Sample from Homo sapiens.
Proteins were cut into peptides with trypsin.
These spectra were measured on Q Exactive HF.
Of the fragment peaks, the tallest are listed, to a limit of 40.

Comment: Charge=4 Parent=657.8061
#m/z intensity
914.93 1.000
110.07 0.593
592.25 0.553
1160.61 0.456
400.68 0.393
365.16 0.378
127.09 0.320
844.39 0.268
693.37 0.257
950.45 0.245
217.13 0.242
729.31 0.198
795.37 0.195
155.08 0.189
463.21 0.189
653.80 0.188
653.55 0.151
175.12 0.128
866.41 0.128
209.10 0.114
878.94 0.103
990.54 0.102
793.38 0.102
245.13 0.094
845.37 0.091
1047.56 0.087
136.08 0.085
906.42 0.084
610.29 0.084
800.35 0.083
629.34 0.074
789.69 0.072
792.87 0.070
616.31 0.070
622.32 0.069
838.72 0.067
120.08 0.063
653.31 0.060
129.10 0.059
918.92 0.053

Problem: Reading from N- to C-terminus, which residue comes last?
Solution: That is arginine (R).

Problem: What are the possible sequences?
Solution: PFYNNRPWRPAEGQDAHEC(+57.02)QR [confident, 99%]

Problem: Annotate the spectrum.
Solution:
H immonium 110.07
F immonium 120.08
Y immonium 136.08
y1 175.12
AH internal 209.10
a2 217.13
b2 245.13
y5^2 365.16
y6^2 400.68
y3 463.21
y4 592.25
b15^3 610.29
b9^2 616.31
p-18^4 653.31
p-17^4 653.55
p-17^4 isotope 653.80
y5 729.31
y19^3 795.37
y6 800.35
y20^3 844.39
b15-17^2 906.42
b15^2 914.93
y15^2 918.92
b16^2 950.45

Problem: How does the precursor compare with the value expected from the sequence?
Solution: Since the calculated m/z is 657.8032, the error works out to +4.4 ppm.

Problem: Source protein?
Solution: Laminin subunit beta-3 (LAMB3, Q13751), residues 295 to 315.